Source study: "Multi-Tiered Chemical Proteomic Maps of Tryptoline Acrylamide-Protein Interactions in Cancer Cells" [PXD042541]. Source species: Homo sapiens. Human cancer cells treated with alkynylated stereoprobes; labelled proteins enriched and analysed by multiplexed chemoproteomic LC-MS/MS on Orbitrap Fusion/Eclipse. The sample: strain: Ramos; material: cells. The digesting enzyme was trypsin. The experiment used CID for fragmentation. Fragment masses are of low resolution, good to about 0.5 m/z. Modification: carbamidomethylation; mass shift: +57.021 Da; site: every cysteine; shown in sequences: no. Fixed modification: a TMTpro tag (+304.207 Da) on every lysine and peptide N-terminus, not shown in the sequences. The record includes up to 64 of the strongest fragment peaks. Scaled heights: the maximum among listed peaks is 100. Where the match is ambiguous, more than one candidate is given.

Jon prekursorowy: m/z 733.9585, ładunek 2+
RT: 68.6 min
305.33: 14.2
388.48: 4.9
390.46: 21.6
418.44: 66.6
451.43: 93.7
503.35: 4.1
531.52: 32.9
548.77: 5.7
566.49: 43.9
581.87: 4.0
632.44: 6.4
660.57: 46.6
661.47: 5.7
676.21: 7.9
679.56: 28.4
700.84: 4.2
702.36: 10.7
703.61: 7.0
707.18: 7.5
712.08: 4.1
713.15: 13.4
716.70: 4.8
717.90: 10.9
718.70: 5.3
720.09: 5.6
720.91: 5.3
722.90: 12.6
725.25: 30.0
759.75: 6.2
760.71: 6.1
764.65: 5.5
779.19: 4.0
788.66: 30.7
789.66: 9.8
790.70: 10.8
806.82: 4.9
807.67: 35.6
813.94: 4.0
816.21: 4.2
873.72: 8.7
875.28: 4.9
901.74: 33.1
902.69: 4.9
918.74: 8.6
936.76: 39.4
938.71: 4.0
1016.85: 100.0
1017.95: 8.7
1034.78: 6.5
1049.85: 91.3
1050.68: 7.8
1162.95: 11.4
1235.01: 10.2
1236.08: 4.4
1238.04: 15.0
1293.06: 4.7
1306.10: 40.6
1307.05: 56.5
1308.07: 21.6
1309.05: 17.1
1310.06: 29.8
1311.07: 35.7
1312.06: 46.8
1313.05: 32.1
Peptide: ILEQIDK
Confidence in the match: 0.99
Mods: only the fixed ones
Molecular formula: C54[13C]14H117N11[15N]4O19
Error: +1.6 ppm
Matched intensity: 59%
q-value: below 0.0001
Organism: Homo sapiens
Observed mass: 1465.902 Da
Stretches of unproven order: none
Assignments:
| m/z | ion |
|---|---|
| 390.46 | a1 |
| 418.44 | b1 |
| 451.43 | y1 |
| 531.52 | b2 |
| 566.49 | y2 |
| 632.44 | a3 |
| 660.57 | b3 |
| 679.56 | y3 |
| 725.25 | p-H2O++ |
| 788.66 | b4 |
| 790.70 | y4-NH3 |
| 807.67 | y4 |
| 873.72 | a5 |
| 901.74 | b5 |
| 902.69 | b5 13C |
| 918.74 | y5-H2O |
| 936.76 | y5 |
| 1016.85 | b6 |
| 1017.95 | b6 13C |
| 1049.85 | y6 |
| 1050.68 | y6 13C |